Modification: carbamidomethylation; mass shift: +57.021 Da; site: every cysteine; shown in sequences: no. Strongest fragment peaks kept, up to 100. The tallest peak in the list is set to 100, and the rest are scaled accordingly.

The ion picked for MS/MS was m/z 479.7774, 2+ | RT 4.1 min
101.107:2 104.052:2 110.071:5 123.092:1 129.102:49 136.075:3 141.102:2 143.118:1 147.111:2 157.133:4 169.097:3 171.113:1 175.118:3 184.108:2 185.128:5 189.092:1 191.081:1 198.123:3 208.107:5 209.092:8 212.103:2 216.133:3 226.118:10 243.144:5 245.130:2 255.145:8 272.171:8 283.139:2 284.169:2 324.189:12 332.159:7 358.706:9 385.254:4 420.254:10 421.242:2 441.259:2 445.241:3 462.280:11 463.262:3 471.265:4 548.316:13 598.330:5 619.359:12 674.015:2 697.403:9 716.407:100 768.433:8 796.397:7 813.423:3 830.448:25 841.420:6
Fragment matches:
| m/z | ion |
|---|---|
| 175.118 | y(1)+ |
| 272.171 | y(2)+ |
| 385.254 | y(3)+ |
| 548.316 | y(4)+ |
| 619.359 | y(5)+ |
| 716.407 | y(6)+ |
| 358.706 | y(6)++ |
| 830.448 | y(7)+ |
| 243.144 | b(2)+ |
| 255.145 | y(2)-NH3+ |
| 813.423 | y(7)-NH3+ |
| 226.118 | b(2)-NH3+ |
| 101.107 | a(1)+ |
| 471.265 | prec-NH3++ |
| 141.102 | internal PA-CO |
| 169.097 | internal PA |
| 184.108 | internal NP-CO |
| 212.103 | internal NP |
| 283.139 | internal NPA |
| 332.159 | internal PAY |
| 445.241 | internal PAYI |
| 136.075 | Y immonium |
Sequences that fit:
* KNPAYIPR | 99%
Chemical formula: C44H71N13O11; Intensity explained: 57%; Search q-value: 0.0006; Observed mass: 957.540 Da

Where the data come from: Proteins were proteolysed with trypsin. Spectra from Orbitrap Fusion Lumos.